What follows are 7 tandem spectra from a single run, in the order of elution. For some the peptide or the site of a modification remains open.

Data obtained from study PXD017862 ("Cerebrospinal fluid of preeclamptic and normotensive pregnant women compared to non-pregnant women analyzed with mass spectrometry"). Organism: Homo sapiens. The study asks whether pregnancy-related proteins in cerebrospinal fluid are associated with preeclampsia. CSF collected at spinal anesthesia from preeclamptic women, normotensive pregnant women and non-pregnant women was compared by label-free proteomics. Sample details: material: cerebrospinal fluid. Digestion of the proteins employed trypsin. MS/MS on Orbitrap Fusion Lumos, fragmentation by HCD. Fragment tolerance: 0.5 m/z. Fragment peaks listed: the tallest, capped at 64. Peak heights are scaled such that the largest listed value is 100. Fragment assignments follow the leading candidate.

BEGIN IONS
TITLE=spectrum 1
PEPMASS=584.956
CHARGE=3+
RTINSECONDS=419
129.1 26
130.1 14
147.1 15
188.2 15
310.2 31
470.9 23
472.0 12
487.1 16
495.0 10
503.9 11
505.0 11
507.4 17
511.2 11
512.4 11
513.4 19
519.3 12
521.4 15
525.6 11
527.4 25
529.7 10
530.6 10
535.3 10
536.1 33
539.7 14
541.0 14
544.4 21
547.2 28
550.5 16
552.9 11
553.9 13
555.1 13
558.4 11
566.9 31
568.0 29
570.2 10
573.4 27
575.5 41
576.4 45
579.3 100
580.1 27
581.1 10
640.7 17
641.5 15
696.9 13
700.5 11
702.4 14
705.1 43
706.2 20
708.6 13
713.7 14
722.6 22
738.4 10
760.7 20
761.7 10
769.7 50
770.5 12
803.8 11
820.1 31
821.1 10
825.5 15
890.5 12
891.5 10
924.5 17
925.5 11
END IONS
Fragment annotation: 147.1 y1, 310.2 y2, 576.4 y4, 890.5 y7, 527.4 y8++, 769.7 y12++, 820.1 y13++, 700.5 b6, 722.6 b12++, 129.1 y1-H2O, 188.2 a2, 705.1 y11++ or y5, 579.3 precursor-H2O+++
Match: NTEKLNYGKEHQ[Deamidated]YK, probable

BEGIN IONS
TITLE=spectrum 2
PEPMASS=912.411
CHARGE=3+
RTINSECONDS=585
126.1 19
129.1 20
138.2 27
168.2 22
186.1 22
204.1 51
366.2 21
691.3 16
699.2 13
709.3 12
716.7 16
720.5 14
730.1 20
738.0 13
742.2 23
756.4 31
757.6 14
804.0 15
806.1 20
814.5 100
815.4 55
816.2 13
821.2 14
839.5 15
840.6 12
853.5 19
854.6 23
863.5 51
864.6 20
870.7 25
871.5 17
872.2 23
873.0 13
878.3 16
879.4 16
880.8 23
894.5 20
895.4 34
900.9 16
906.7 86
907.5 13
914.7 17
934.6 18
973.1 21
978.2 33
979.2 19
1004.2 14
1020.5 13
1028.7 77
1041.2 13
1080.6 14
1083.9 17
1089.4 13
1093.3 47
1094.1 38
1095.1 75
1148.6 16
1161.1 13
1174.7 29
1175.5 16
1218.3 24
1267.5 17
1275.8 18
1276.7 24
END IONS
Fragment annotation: 742.2 y6, 879.4 y7, 1267.5 y11, 699.2 y12++, 756.4 y13++, 870.7 y15++, 934.6 y16++, 978.2 y17++, 1028.7 y18++, 1093.3 y19++, 1174.7 y20++, 1218.3 y21++, 1275.8 y22++, 186.1 b2, 878.3 b16++, 1041.2 b19++, 854.6 b23+++, 168.2 b2-H2O, 906.7 precursor-H2O+++
Match: GKDSYETSQLDDQ[Deamidated]SAETHSHKQSR, probable

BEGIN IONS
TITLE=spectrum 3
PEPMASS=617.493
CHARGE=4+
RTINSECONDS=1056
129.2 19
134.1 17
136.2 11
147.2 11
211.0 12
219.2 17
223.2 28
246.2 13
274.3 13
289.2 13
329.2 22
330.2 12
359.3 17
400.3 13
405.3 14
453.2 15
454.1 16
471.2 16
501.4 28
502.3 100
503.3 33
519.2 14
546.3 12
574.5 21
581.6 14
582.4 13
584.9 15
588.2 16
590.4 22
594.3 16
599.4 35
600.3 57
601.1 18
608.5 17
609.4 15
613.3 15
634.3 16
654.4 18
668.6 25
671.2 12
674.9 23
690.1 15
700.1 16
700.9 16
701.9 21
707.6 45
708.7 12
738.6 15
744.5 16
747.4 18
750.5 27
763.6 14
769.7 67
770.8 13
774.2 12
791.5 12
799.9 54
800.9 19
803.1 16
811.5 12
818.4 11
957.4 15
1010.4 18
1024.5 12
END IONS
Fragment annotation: 246.2 y2, 359.3 y3, 519.2 y4, 634.3 y5, 1010.4 y8, 654.4 y10++, 690.1 y11++, 747.4 y12++, 707.6 y17+++, 769.7 y19+++, 502.3 y4-NH3, 957.4 b8-NH3, 613.3 precursor-H2O++++, 503.3 y4-NH3 M+1
Match: C[Carbamidomethyl]GEVRNEEN[Deamidated]AC[Carbamidomethyl]HC[Carbamidomethyl]SEDC[Carbamidomethyl]LAR, uncertain; alternatively C[Carbamidomethyl]GEVR[Deamidated]NEENAC[Carbamidomethyl]HC[Carbamidomethyl]SEDC[Carbamidomethyl]LAR, uncertain; alternatively C[Carbamidomethyl]GEVRN[Deamidated]EENAC[Carbamidomethyl]HC[Carbamidomethyl]SEDC[Carbamidomethyl]LAR, outside chance
The doubt is over which residue is modified.

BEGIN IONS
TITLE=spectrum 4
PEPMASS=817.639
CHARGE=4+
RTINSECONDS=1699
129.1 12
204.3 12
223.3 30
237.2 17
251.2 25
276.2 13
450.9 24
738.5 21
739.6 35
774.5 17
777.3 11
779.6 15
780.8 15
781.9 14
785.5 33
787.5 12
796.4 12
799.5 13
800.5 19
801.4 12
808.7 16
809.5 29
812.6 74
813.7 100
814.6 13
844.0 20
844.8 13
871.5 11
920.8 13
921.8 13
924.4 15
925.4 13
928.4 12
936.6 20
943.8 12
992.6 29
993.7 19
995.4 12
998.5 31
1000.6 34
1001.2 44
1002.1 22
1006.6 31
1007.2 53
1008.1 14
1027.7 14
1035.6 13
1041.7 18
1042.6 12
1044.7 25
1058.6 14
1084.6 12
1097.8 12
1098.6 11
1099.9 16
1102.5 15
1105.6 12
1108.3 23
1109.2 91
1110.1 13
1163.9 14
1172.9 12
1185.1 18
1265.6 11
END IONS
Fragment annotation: 276.2 y2, 450.9 y7++, 1102.5 y9, 844.0 y15++, 936.6 y17++, 1001.2 y18++, 739.6 y20+++, 1172.9 y21++, 1265.6 y22++, 1006.6 y26+++, 251.2 b2, 738.5 b6, 924.4 b7, 129.1 y1-H2O, 223.3 a2, 998.5 b26+++ or y8-NH3
Match: HIQETEWQSQEGKTGLEAISN[Deamidated]HKETEEK, favoured

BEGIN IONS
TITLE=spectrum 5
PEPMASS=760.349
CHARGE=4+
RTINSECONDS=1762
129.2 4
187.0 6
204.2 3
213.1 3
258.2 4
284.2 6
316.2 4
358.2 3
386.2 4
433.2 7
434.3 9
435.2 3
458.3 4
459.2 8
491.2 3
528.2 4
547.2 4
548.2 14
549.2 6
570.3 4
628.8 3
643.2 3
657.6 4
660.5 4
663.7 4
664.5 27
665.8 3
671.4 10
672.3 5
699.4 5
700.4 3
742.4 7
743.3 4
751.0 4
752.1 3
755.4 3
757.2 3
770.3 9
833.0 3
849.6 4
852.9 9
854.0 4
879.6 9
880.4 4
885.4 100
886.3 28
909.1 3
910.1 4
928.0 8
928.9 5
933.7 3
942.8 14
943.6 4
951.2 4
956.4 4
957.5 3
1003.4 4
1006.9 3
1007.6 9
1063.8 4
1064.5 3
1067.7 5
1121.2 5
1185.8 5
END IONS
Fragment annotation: 570.3 y6, 699.4 y7, 770.3 y8, 956.4 y9, 942.8 y18++, 1006.9 y19++, 1121.2 y21++, 1185.8 y22++, 852.9 y24+++, 885.4 y25+++, 928.0 y27+++, 187.0 b2, 258.2 b3, 386.2 b5, 700.4 y7 M+1
Match: GEAGAPGEEDIQ[Deamidated]GPTKADTEKWAEGGGHSR, favoured

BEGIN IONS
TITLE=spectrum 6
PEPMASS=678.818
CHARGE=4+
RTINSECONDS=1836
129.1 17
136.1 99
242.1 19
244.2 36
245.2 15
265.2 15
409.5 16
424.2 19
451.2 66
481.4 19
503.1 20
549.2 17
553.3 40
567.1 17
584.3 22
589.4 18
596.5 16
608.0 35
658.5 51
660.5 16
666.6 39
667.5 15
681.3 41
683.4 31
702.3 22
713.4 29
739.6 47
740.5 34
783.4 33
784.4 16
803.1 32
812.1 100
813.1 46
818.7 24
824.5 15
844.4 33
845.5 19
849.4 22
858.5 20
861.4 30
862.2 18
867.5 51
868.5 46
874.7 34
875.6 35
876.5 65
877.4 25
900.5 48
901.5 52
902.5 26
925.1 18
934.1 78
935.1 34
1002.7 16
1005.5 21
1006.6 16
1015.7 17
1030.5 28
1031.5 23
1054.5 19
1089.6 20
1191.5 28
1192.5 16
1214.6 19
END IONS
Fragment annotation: 244.2 y2, 1054.5 y9, 1214.6 y10, 608.0 y10++, 658.5 y11++, 739.6 y12++, 783.4 y13++, 812.1 y14++, 876.5 y15++, 934.1 y16++, 1015.7 y17++, 824.5 y21+++, 242.1 b2, 584.3 b5, 683.4 b6, 481.4 b8++, 129.1 y1-H2O, 925.1 y16-H2O++, 867.5 y22+++ or y15-H2O++, 136.1 immonium Y
Match: IQKVDVYDEGSYTC[Carbamidomethyl]SVQTQ[Deamidated]HEPK, favoured; alternatively IQKVDVYDEGSYTC[Carbamidomethyl]SVQ[Deamidated]TQHEPK, outside chance
The doubt is over which residue is modified.

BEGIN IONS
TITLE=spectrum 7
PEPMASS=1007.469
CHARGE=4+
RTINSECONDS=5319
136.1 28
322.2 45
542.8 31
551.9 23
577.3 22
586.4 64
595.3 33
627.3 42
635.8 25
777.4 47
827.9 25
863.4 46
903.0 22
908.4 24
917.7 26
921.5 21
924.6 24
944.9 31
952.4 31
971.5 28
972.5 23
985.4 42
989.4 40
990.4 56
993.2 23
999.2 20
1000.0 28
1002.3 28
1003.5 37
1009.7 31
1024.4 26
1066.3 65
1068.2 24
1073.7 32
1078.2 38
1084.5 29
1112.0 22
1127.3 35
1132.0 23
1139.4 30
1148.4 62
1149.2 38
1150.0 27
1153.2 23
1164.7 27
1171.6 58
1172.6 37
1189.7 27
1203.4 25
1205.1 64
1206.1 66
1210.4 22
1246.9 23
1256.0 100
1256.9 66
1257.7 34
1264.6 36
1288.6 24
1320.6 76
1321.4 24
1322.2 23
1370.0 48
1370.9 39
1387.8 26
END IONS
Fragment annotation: 777.4 y7, 827.9 y15++, 863.4 y16++, 1148.4 y20++, 1256.0 y22++, 1320.6 y23++, 1370.0 y24++, 1003.5 b9, 551.9 b10++, 1189.7 b11, 595.3 b11++, 1288.6 b12, 1387.8 b13, 1000.0 y18-H2O++, 985.4 b9-H2O, 322.2 y2 or b3, 1084.5 b10-H2O or b29+++, 136.1 immonium Y
Match: SPHWGSTYSVSVVETDYDQYALLYSQ[Deamidated]GSKGPGEDFR, outside chance; alternatively SPHWGSTYSVSVVETDYDQYALLYSQGSKGPGEDFR with an M+1 precursor, outside chance; alternatively SPHWGSTYSVSVVETDYDQ[Deamidated]YALLYSQGSKGPGEDFR, outside chance